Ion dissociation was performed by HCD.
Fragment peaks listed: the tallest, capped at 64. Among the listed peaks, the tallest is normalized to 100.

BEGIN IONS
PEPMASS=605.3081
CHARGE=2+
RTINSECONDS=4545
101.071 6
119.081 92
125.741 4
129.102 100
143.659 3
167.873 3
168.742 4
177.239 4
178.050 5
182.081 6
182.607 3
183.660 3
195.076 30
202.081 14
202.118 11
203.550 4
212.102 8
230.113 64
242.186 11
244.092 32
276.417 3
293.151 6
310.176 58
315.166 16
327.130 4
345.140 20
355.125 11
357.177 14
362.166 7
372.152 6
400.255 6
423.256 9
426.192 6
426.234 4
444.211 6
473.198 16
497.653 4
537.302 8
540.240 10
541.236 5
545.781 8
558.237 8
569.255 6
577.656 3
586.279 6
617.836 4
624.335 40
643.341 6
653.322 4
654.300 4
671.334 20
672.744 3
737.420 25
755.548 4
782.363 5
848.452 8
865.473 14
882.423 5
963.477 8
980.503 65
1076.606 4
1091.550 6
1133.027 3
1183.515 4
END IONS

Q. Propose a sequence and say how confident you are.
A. TQDQISNIKY (99%)

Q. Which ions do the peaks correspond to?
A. 101.07 is Q immonium, 182.08 is y1, 202.08 is SN internal, 202.12 is a2, 212.10 is b2-H2O, 230.11 is b2, 242.19 is IK internal, 244.09 is QD internal, 293.15 is y2-NH3, 310.18 is y2, 315.17 is ISN internal, 327.13 is b3-H2O, 345.14 is b3, 357.18 is DQI internal, 372.15 is QDQ internal, 423.26 is y3, 444.21 is DQIS internal, 473.20 is b4, 537.30 is y4, 545.78 is y9-H2O²⁺, 569.26 is b5-NH3, 586.28 is b5, 624.34 is y5, 737.42 is y6, 848.45 is y7-NH3, 865.47 is y7, 882.42 is b8-H2O, 963.48 is y8-NH3, 980.50 is y8

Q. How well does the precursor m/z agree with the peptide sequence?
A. The error is -1.7 ppm relative to the theoretical m/z of 605.3091.

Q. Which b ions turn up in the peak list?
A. b2, b3, b4 and b5.

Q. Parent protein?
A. LIM and SH3 domain protein 1 (LASP1, Q14847), residues 113 to 122.

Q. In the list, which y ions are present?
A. y1, y2, y3, y4, y5, y6, y7 and y8.